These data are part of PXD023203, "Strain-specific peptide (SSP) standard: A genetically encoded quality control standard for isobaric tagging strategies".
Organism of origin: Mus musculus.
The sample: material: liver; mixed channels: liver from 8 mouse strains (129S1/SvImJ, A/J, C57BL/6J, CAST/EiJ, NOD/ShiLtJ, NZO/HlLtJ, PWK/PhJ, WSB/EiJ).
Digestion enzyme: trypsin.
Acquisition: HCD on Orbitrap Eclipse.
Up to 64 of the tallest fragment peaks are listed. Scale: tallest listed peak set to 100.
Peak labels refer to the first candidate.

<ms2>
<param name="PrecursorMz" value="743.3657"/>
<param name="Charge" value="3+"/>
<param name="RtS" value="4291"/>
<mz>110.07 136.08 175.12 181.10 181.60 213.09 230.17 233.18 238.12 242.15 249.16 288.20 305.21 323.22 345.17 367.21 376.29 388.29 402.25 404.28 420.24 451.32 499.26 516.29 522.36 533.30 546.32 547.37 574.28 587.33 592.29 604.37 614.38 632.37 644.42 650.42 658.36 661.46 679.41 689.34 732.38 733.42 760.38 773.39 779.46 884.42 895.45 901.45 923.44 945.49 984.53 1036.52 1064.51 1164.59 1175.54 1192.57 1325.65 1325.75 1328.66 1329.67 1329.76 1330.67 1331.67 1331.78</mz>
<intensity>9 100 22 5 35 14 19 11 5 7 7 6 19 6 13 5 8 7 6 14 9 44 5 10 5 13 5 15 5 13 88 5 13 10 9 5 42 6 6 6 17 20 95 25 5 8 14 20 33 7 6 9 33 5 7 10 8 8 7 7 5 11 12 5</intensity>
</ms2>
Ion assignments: immonium Y 136.08, b5 760.38, b3 592.29, y6 658.36, b6 923.44, y9 1064.51, y7 773.39, y1 175.12, y8 901.45, intact tag 305.21, a5 732.38, a6 895.45, internal DP 213.09, y5 587.33, y10 1192.57, y4 516.29, b7 1036.52, b1 420.24, y8-NH3 884.42, internal LQ 242.15, y10-NH3 1175.54, y2 288.20, b4 689.34, y3 402.25, b3-H2O 574.28, b8 1164.59, y4-NH3 499.26
Sequences that fit: {"(tmtpro)-DGDPAYLQYQDAANNLR": "confident"}
Chemical formula: C90[13C]7H147N25[15N]2O33
Mass error: -3.5 ppm
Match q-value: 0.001
Protein's organism: Mus musculus
Peptide ends: one end was not made by the enzyme